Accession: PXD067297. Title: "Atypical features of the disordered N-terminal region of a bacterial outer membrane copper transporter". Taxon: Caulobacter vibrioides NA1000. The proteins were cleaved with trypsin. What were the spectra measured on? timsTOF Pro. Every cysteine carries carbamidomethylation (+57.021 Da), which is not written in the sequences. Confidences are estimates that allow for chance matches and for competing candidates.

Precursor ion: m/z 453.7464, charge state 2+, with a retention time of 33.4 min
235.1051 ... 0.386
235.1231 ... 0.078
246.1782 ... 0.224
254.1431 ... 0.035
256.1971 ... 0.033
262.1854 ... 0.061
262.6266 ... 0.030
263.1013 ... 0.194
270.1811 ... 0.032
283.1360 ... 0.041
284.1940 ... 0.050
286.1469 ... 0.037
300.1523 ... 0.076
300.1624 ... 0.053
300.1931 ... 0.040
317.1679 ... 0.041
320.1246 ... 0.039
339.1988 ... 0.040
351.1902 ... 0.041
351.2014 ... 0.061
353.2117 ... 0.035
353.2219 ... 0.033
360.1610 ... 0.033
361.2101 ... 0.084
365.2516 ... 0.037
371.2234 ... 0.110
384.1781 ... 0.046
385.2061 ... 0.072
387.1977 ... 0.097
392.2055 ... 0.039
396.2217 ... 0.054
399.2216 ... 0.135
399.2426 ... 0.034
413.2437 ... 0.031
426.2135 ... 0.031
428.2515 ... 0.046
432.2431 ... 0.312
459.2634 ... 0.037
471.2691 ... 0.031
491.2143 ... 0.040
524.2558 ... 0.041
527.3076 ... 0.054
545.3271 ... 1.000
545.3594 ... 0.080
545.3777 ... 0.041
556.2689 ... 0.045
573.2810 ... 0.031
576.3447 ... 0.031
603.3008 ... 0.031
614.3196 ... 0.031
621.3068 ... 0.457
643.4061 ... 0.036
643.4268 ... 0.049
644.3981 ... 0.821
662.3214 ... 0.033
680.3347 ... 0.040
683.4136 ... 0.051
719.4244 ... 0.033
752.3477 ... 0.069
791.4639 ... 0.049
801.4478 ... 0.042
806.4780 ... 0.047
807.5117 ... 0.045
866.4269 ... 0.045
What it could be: {"DFVIAN[+0.9840]VK": 0.99}
PTMs: deamidation on N6
Precursor mass error: -8.4 ppm
Share of listed intensity explained: 54%
Backbone bonds with an ion: 6 of 7
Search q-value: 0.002
Observed mass: 905.478 Da
Residues the ladder does not order: V7-K8
Marked peaks: 235.1051 = a2 | 246.1782 = y2 | 263.1013 = b2 | 284.1940 = int VIA | 300.1523 = int IAN[+0.9840] | 361.2101 = y3 | 399.2216 = int VIAN[+0.9840] | 432.2431 = y4 | 545.3271 = y5 | 644.3981 = y6 | 791.4639 = y7